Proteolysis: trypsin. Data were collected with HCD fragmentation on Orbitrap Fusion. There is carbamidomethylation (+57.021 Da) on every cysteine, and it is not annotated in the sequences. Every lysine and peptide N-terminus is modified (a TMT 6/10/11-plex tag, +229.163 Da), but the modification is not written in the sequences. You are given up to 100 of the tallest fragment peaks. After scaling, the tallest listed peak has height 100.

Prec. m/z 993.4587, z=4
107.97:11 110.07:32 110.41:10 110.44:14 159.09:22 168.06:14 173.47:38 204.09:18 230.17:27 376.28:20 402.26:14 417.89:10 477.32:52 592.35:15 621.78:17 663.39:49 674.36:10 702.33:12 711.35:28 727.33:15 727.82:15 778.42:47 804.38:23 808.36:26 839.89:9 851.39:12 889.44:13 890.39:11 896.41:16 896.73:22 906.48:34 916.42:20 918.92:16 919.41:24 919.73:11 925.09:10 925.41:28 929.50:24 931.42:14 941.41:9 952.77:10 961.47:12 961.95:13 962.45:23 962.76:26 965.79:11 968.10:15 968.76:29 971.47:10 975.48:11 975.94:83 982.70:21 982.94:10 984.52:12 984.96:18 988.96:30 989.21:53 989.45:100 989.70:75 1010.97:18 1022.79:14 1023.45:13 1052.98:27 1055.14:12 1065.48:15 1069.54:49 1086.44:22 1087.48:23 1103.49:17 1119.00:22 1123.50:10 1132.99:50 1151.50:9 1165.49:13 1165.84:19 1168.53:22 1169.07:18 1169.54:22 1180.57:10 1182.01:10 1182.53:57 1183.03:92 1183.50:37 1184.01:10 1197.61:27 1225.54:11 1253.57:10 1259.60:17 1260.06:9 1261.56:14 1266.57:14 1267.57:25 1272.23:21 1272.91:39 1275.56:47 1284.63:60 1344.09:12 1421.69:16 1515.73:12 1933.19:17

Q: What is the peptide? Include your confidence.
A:
#1 TAMCDYDRPNPGATGNPGCVWHSQYQDADTK (99%)

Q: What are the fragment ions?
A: 110.07 -> immonium H; 159.09 -> immonium W; 230.17 -> cleaved tag; 376.28 -> y1; 402.26 -> b2; 477.32 -> y2; 592.35 -> y3; 621.78 -> b8++; 663.39 -> y4; 702.33 -> y10-H2O++; 711.35 -> y10++; 727.33 -> b10++; 778.42 -> y5; 804.38 -> y11++; 808.36 -> b5; 839.89 -> b13++; 889.44 -> y6-NH3; 890.39 -> b14++; 896.41 -> b22+++; 906.48 -> y6; 918.92 -> b15++; 925.41 -> b23+++; 962.45 -> y14++; 968.10 -> b24+++; 975.94 -> b16++; 988.96 -> parent-H2O++++; 989.21 -> parent-NH3++++; 989.45 -> parent-NH3++++ isotope; 989.70 -> parent-NH3++++ 2nd isotope; 1010.97 -> y15++; 1052.98 -> b18++; 1055.14 -> y26+++; 1069.54 -> y7; 1086.44 -> b7; 1087.48 -> y17-H2O++; 1103.49 -> b27+++; 1132.99 -> b19++; 1165.49 -> b29+++; 1180.57 -> y8-NH3; 1182.53 -> b20++; 1183.03 -> b20++ isotope; 1197.61 -> y8; 1225.54 -> b8-NH3; 1259.60 -> y21++; 1266.57 -> b21-H2O++; 1275.56 -> b21++; 1284.63 -> y9; 1344.09 -> b22++; 1421.69 -> y10

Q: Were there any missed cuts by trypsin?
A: Count: 0.